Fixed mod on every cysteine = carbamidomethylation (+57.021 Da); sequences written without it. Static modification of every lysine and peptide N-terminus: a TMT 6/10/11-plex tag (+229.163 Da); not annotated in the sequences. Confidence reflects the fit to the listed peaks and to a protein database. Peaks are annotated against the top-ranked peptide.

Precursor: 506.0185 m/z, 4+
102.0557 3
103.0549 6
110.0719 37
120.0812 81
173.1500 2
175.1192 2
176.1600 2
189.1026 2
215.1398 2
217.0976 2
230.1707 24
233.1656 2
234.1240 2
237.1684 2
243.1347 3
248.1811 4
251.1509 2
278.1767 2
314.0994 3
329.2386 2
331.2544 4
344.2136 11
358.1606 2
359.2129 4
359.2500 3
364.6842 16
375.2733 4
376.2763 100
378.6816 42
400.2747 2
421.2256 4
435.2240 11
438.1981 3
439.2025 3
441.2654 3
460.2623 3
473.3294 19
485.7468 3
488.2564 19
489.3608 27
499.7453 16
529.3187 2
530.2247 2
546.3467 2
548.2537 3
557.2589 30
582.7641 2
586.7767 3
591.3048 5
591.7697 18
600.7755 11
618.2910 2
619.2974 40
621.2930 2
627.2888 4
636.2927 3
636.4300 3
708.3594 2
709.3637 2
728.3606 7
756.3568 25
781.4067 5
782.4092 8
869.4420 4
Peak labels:
mz,ion
102.0557,imm E
110.0719,imm H
120.0812,imm F
215.1398,LE-CO internal
230.1707,intact tag
243.1347,LE internal
251.1509,HL internal
358.1606,LED internal
359.2129,b1
359.2500,y1-NH3
376.2763,y1
378.6816,b4 2+
435.2240,b5 2+
460.2623,a2
488.2564,b2
489.3608,y2
499.7453,b6 2+
548.2537,b7-H2O 2+
557.2589,b7 2+
591.3048,a3
591.7697,b8-H2O 2+
600.7755,b8 2+
619.2974,b3
627.2888,b9-H2O 2+
636.2927,b9 2+
636.4300,y3
728.3606,a4
756.3568,b4
869.4420,b5
Peptide matches:
* EEMHLEDSANFIK: 99%
Mods: only the fixed ones; Error: +5.3 ppm; Matched intensity: 80%; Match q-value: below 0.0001; Precursor neutral mass: 2020.045 Da; Residues whose order the peaks leave open: none

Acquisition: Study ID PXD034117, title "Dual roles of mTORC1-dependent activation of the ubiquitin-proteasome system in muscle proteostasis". The sample was taken from Mus musculus. The sample was digested using trypsin. Instrument | Q Exactive HF.